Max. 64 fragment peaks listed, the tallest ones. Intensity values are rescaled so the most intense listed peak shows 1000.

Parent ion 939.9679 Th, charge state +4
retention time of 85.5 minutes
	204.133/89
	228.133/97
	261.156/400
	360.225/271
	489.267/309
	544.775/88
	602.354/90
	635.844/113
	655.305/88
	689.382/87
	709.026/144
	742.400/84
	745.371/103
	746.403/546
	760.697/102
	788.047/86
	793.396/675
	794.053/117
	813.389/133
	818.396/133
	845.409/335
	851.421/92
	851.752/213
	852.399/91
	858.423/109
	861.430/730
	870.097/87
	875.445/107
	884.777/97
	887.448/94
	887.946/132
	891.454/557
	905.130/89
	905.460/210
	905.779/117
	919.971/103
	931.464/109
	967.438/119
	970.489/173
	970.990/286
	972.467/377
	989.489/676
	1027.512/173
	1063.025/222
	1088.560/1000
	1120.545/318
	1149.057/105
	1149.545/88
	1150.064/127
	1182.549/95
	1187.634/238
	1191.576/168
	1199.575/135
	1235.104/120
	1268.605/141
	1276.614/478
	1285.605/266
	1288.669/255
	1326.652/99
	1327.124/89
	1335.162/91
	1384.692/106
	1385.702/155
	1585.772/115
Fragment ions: 204.133 y2 +GK; 261.156 y3 +G; 360.225 y4 +V; 489.267 y5 +E; 602.354 y6 +I; 689.382 y7 +S; 746.403 y8 +G; 861.430 y9 +D; 989.489 y10 +Q; 1088.560 y11 +V; 544.775 y11^2; 1187.634 y12 +V; 1288.669 y13 +T; 742.400 b8; 1585.772 b16; 793.396 b16^2; 891.454 b18^2 +PV; 919.971 b19^2 +G; 970.489 b20^2 +T; 1027.512 b21^2 +N; 1063.025 b22^2 +A; 709.026 b22^3; 1120.545 b23^2 +D; 1149.057 b24^2 +G; 1199.575 b25^2 +T; 1235.104 b26^2 +A; 1285.605 b27^2 +T; 1335.162 b28^2 +V; 1384.692 b29^2 +V; 972.467 y10-NH3; 635.844 y13-H2O^2; 1276.614 b27-H2O^2; 1326.652 b28-NH3^2; 228.133 internal-NI; 970.990 b20^2 M+1
Putative peptide: KALGTGVDKDGNINSDPVGTNADGTATVVQDGSIEVGGK
Confidence: confident
PTMs: none
Precursor mass error: -0.7 ppm
Share of listed intensity explained: 73%
Species: Enterocloster hominis
Order not shown by the fragments: K1-D8, K9-D16, P17-V18, G38-K39

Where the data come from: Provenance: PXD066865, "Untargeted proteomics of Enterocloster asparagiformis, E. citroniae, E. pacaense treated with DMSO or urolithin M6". The sample: material: cell lysate; treatment: vehicle (DMSO); time: 4 h. Cleavage enzyme: trypsin. Data were collected on Orbitrap Fusion.